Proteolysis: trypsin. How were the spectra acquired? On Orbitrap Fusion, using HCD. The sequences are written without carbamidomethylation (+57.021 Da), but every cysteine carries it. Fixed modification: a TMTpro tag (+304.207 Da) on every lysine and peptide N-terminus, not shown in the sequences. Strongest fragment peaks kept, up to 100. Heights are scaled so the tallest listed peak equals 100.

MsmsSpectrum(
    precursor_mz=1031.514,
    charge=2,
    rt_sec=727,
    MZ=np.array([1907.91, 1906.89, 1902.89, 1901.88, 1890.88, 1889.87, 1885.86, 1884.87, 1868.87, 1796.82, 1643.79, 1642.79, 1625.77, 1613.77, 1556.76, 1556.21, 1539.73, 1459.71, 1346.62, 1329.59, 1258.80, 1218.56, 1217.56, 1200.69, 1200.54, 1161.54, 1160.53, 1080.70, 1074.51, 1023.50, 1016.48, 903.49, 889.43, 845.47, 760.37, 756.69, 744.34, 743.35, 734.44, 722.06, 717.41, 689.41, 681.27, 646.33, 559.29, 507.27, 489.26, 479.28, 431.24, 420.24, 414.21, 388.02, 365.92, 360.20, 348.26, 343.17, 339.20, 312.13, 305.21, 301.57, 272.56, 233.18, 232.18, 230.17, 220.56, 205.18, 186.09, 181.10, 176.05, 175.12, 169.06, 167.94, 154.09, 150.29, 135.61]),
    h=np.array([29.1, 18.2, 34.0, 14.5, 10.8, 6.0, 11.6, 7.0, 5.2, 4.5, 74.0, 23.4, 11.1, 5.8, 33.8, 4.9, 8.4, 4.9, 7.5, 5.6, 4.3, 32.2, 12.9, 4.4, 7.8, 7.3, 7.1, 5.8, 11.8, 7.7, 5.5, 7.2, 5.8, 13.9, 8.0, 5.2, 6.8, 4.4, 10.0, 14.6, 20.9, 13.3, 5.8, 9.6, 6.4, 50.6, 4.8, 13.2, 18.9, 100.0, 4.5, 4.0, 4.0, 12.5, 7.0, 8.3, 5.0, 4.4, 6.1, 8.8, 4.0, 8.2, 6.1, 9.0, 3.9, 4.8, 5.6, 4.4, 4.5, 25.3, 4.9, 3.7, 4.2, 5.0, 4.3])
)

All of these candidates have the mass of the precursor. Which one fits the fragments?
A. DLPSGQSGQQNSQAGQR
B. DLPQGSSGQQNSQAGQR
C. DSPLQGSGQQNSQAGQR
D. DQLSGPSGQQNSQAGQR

Best fit: C
Count the b and y ions that match: 11 for A, 10 for B, 14 for C and 10 for D.

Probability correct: 99%
Peak assignments: 175.12 is y1 | 360.20 is y3 | 431.24 is y4 | 559.29 is y5 | 646.33 is y6 | 760.37 is y7 | 1016.48 is y9 | 1160.53 is y11 | 1217.56 is y12 | 1642.79 is y16 | 420.24 is b1 | 507.27 is b2 | 717.41 is b4 | 845.47 is b5 | 343.17 is y3-NH3 | 414.21 is y4-NH3 | 743.35 is y7-NH3 | 1200.54 is y12-NH3 | 1625.77 is y16-NH3 | 489.26 is b2-H2O | 479.28 is a2 | 689.41 is a4 | 186.09 is int(QG) | 339.20 is int(PLQ) | 305.21 is intact tag | 1161.54 is y11 isotope